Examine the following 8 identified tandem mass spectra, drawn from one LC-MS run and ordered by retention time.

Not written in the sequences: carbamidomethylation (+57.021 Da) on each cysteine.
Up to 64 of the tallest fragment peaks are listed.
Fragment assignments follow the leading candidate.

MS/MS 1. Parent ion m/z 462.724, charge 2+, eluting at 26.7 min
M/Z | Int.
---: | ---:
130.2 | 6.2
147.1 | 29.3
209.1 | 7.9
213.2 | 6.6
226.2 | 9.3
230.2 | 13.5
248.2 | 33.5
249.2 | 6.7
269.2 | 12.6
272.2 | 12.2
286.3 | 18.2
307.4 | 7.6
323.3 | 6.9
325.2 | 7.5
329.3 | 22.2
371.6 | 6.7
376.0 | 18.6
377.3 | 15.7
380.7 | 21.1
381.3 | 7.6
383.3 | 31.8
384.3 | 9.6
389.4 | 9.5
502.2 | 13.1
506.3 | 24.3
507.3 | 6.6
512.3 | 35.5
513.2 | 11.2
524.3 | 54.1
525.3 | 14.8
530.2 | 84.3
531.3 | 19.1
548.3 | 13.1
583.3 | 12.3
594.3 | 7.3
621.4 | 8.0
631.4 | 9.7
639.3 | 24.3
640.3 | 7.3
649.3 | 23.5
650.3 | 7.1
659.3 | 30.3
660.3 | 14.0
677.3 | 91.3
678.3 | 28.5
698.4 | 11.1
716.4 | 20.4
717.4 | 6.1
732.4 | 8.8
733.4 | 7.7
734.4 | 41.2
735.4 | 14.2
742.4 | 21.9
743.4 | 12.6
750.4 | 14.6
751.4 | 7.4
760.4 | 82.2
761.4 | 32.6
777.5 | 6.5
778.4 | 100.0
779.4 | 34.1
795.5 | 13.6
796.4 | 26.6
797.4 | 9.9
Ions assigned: 147.1 = y1, 248.2 = y2, 524.3 = y4, 639.3 = y5, 795.5 = y6, 286.3 = b2, 530.2 = b4, 677.3 = b5, 778.4 = b6, 130.2 = y1-NH3, 230.2 = y2-H2O, 377.3 = y3-H2O, 506.3 = y4-H2O, 621.4 = y5-H2O, 777.5 = y6-H2O, 269.2 = b2-NH3, 383.3 = b3-H2O, 512.3 = b4-H2O, 659.3 = b5-H2O, 760.4 = b6-H2O, 649.3 = a5, 750.4 = a6, 525.3 = y4 13C, 531.3 = b4 13C, 640.3 = y5 13C, 678.3 = b5 13C, 761.4 = b6-H2O 13C, 779.4 = b6 13C
Peptide candidates:
* ERDEFTK - 99%
Taxon: Bdellovibrio bacteriovorus
Measured neutral mass: 923.433 Da
Residues the ladder does not order: none

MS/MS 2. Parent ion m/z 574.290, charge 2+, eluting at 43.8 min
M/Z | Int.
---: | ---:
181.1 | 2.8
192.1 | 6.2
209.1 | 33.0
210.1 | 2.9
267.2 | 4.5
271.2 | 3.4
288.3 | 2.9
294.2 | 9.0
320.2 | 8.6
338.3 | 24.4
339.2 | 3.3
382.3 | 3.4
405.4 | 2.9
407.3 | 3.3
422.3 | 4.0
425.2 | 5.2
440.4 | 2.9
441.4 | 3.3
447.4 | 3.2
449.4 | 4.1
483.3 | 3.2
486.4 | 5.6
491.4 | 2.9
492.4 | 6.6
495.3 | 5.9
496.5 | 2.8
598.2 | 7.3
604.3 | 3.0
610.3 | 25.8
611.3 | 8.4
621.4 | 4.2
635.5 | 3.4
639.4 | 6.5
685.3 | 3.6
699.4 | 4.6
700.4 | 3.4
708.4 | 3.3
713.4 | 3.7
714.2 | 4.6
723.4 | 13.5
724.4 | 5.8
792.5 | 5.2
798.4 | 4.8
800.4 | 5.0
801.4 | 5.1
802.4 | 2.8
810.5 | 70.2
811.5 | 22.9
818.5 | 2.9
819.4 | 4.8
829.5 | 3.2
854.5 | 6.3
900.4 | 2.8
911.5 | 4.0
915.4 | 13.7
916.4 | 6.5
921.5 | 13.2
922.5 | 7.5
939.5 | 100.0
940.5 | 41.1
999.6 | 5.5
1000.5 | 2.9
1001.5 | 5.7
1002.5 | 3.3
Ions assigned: 294.2 = y2, 422.3 = y3, 610.3 = y5, 723.4 = y6, 810.5 = y7, 939.5 = y8, 209.1 = b2, 338.3 = b3, 425.2 = b4, 639.4 = b6, 854.5 = b8, 1001.5 = b9, 491.4 = y4-H2O, 792.5 = y7-H2O, 921.5 = y8-H2O, 407.3 = b4-H2O, 621.4 = b6-H2O, 708.4 = b7-H2O, 181.1 = a2, 320.2 = b3-H2O or b6^2, 611.3 = y5 13C, 724.4 = y6 13C, 811.5 = y7 13C, 940.5 = y8 13C, 1002.5 = b9 13C
Peptide candidates:
* AHESLTSQFK - 99%
Taxon: Bdellovibrio bacteriovorus
Measured neutral mass: 1146.565 Da
Residues the ladder does not order: A1-H2

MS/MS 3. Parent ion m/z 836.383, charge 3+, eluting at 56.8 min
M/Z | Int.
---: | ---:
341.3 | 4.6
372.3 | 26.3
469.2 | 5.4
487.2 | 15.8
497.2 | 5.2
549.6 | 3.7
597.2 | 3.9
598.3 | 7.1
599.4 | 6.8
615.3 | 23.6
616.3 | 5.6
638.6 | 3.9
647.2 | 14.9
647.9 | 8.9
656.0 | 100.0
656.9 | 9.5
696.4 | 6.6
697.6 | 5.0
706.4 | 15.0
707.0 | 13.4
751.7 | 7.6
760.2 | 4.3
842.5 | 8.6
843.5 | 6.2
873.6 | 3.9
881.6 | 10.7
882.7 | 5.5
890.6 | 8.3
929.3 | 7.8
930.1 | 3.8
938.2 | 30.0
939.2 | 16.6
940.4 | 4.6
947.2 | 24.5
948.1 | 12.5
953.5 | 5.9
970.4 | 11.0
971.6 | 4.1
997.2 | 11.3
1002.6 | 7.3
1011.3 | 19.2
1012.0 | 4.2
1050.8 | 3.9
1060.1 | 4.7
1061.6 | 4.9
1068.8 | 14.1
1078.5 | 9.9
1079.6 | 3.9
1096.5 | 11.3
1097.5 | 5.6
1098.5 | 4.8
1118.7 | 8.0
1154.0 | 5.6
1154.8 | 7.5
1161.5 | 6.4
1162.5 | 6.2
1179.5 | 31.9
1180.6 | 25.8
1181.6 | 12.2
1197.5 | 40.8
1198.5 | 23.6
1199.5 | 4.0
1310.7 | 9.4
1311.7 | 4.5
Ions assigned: 372.3 = y3, 487.2 = y4, 615.3 = y5, 842.5 = y7, 970.4 = y8, 1310.7 = y11, 656.0 = y11^2, 706.4 = y12^2, 997.2 = y17^2, 1061.6 = y18^2, 1118.7 = y19^2, 1154.0 = y20^2, 1096.5 = b10, 1197.5 = b11, 647.9 = b12^2, 890.6 = b16^2, 947.2 = b17^2, 1011.3 = b18^2, 1068.8 = b19^2, 469.2 = y4-H2O, 953.5 = y8-NH3, 497.2 = b5-H2O, 1078.5 = b10-H2O, 1179.5 = b11-H2O, 696.4 = b13-H2O^2, 881.6 = b16-H2O^2, 938.2 = b17-H2O^2, 616.3 = y5 13C, 971.6 = y8 13C, 1079.6 = b10-H2O 13C, 1097.5 = b10 13C, 1180.6 = b11-H2O 13C, 1198.5 = b11 13C, 1311.7 = y11 13C
Peptide candidates:
* EAANEVEHSETPDQQNIQDPQK - 99%
Taxon: Bdellovibrio bacteriovorus
Measured neutral mass: 2506.127 Da
Residues the ladder does not order: E1-A2, V6-E10, D13-Q14, P20-K22

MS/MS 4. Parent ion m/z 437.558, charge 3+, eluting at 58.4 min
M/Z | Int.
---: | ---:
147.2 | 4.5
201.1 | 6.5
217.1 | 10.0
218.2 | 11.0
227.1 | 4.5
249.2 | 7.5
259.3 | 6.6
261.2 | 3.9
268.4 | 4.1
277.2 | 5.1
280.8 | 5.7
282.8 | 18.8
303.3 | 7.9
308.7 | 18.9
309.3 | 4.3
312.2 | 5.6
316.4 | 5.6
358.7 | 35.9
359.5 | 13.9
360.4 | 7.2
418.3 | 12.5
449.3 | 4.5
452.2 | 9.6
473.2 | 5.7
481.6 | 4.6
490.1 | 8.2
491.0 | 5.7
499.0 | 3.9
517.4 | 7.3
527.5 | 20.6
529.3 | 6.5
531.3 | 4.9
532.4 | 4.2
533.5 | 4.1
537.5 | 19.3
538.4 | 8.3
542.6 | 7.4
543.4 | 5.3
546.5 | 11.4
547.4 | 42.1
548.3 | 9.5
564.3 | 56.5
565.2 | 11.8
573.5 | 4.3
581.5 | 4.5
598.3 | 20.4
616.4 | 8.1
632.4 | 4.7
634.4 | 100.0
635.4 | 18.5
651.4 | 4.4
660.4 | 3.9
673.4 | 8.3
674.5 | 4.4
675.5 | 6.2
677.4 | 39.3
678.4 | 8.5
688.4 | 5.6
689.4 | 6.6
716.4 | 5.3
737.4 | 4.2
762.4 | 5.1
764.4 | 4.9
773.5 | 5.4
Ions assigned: 147.2 = y1, 218.2 = y2, 418.3 = y4, 634.4 = y6, 449.3 = b3, 564.3 = b4, 282.8 = b4^2, 677.4 = b5, 764.4 = b6, 616.4 = y6-H2O, 308.7 = y6-H2O^2, 547.4 = y5 or b9^2, 565.2 = b4 13C, 635.4 = y6 13C, 678.4 = b5 13C
Peptide candidates:
* YREDISESLAK - 99%
Measured neutral mass: 1309.652 Da
Residues the ladder does not order: Y1-E3, S8-L9

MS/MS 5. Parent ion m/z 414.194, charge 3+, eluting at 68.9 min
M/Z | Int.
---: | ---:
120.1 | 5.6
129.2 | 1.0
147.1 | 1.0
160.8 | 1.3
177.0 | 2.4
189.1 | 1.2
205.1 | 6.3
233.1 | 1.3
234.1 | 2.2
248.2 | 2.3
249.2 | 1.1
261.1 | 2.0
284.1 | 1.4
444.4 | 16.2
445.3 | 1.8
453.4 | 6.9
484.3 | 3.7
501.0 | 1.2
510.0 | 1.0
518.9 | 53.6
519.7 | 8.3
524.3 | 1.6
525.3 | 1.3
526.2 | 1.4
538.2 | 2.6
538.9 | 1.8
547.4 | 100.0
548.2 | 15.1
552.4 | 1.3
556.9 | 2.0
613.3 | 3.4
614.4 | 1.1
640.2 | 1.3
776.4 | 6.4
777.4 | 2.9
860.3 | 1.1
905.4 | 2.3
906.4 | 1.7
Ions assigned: 234.1 = y2, 484.3 = y4, 613.3 = y5, 776.4 = y6, 905.4 = y7, 453.4 = y7^2, 518.9 = y8^2, 547.4 = y9^2, 205.1 = b2, 444.4 = y7-H2O^2, 177.0 = a2, 614.4 = y5 13C, 777.4 = y6 13C, 906.4 = y7 13C
Peptide candidates:
* FGMEYEHLSK - 99%
Measured neutral mass: 1239.560 Da
Residues the ladder does not order: H7-L8, S9-K10

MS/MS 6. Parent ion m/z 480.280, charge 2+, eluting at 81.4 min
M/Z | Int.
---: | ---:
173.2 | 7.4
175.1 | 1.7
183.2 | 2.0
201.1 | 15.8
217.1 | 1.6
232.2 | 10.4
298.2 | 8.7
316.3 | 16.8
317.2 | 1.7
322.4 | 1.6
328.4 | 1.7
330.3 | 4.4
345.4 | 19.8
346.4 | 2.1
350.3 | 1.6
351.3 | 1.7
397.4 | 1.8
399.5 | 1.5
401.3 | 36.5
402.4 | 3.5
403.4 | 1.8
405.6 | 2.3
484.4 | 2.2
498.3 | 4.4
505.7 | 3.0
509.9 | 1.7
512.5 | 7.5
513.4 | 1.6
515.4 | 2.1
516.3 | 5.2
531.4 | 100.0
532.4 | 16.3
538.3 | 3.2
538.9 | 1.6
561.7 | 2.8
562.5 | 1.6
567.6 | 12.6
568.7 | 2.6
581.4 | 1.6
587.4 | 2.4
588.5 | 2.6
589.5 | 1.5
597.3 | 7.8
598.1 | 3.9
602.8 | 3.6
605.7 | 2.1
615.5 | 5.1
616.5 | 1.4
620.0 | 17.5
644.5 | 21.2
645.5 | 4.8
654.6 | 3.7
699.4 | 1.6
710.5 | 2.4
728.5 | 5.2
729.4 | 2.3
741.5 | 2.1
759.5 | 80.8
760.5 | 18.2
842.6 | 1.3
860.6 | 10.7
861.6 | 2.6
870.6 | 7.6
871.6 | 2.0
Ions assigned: 232.2 = y2, 345.4 = y3, 531.4 = y5, 644.5 = y6, 759.5 = y7, 860.6 = y8, 201.1 = b2, 316.3 = b3, 516.3 = b5, 615.5 = b6, 728.5 = b7, 741.5 = y7-H2O, 298.2 = b3-H2O, 498.3 = b5-H2O, 710.5 = b7-H2O, 173.2 = a2, 401.3 = a4, 587.4 = a6, 532.4 = y5 13C, 616.5 = b6 13C, 645.5 = y6 13C, 729.4 = b7 13C, 760.5 = y7 13C, 861.6 = y8 13C
Peptide candidates:
* VTDISVLGR - 99%
Taxon: Bdellovibrio bacteriovorus
Measured neutral mass: 958.545 Da
Residues the ladder does not order: G8-R9

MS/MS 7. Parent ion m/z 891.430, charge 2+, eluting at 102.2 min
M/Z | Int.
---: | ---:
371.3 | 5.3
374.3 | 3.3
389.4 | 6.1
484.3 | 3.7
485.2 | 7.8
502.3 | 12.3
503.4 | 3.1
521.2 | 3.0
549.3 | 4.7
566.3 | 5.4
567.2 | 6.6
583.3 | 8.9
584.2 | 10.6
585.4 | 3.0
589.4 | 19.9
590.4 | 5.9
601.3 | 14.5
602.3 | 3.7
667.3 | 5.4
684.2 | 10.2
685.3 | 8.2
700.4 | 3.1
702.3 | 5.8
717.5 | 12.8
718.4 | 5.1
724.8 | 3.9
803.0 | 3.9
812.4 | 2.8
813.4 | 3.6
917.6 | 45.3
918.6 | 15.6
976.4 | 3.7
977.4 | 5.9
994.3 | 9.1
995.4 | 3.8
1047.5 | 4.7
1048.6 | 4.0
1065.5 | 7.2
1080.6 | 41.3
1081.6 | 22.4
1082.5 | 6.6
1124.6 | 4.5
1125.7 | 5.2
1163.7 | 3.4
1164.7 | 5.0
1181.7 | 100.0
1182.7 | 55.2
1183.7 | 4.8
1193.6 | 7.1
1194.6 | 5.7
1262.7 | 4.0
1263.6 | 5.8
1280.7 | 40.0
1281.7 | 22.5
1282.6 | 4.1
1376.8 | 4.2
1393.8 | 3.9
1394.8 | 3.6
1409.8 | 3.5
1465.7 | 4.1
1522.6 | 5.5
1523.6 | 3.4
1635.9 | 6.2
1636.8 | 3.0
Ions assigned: 389.4 = y3, 589.4 = y5, 717.5 = y6, 917.6 = y8, 1080.6 = y9, 1181.7 = y10, 1280.7 = y11, 1465.7 = y13, 374.3 = b4, 601.3 = b6, 702.3 = b7, 994.3 = b9, 1065.5 = b10, 1193.6 = b11, 1393.8 = b13, 1522.6 = b14, 1635.9 = b15, 371.3 = y3-H2O, 700.4 = y6-NH3, 1163.7 = y10-H2O, 1164.7 = y10-NH3, 484.3 = b5-H2O, 485.2 = b5-NH3, 583.3 = b6-H2O, 584.2 = b6-NH3, 976.4 = b9-H2O, 977.4 = b9-NH3, 1047.5 = b10-H2O, 1263.6 = b12-NH3, 1376.8 = b13-NH3, 502.3 = b5 or y4, 585.4 = b6-NH3 13C, 590.4 = y5 13C, 602.3 = b6 13C, 718.4 = y6 13C, 918.6 = y8 13C, 995.4 = b9 13C, 1081.6 = y9 13C, 1182.7 = y10 13C, 1194.6 = b11 13C, 1281.7 = y11 13C, 1394.8 = b13 13C, 1523.6 = b14 13C, 1636.8 = b15 13C
Peptide candidates:
* DSNGQVTYEAQSLELK - 99%
Taxon: Bdellovibrio bacteriovorus
Measured neutral mass: 1780.845 Da
Residues the ladder does not order: D1-N3, S12-L13

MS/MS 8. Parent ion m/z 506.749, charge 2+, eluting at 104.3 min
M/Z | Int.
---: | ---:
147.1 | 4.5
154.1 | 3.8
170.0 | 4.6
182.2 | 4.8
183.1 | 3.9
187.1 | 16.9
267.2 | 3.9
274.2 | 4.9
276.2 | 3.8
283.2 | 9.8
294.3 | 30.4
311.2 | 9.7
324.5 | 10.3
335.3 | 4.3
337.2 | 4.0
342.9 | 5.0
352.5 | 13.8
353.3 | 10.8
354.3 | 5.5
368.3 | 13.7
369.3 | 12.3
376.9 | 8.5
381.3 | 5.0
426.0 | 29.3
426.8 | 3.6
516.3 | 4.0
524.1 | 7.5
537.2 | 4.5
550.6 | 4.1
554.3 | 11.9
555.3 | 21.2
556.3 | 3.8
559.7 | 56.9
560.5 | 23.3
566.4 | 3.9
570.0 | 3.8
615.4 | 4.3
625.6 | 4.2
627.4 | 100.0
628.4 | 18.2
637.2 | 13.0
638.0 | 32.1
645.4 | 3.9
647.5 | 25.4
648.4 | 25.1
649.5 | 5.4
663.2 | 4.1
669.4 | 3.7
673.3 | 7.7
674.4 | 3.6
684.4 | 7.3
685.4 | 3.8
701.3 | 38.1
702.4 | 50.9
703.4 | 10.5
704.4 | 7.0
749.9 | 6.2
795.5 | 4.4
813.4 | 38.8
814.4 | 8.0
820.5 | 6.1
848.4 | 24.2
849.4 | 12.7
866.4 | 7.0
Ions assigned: 147.1 = y1, 294.3 = y2, 627.4 = y4, 813.4 = y6, 276.2 = y2-H2O, 795.5 = y6-H2O, 182.2 = b2-H2O, 368.3 = b4-H2O, 554.3 = b5-H2O, 555.3 = b5-NH3, 701.3 = b6-H2O, 702.4 = b6-NH3, 848.4 = b7-H2O, 556.3 = b5-NH3 13C, 628.4 = y4 13C, 703.4 = b6-NH3 13C, 814.4 = y6 13C
Peptide candidates:
* QAGEWFFK - 98%
Measured neutral mass: 1011.483 Da
Residues the ladder does not order: Q1-A2, G3-E4, W5-F6

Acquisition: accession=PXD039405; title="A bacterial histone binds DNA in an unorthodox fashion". The study tests whether the histone-fold protein Bd0055 is an abundant chromatin component in the predatory bacterium Bdellovibrio bacteriovorus. Label-free proteomics was done on whole cell extracts of attack-phase cells and on sucrose-gradient fractions (soluble top fraction versus nucleoid fraction) to measure protein abundance and nucleoid enrichment. This deposit holds whole cell extract runs and top-fraction runs, each in duplicate. Recorded for this sample: organism: Bdellovibrio bacteriovorus; material: cells; extract: sucrose gradient top fraction (soluble cytosolic proteins); method: LTQ Orbitrap Velos, CID, 120 min stepped gradient. The proteins underwent trypsin digestion. Fragmentation used: CID. Fragment tolerance: 0.5 m/z.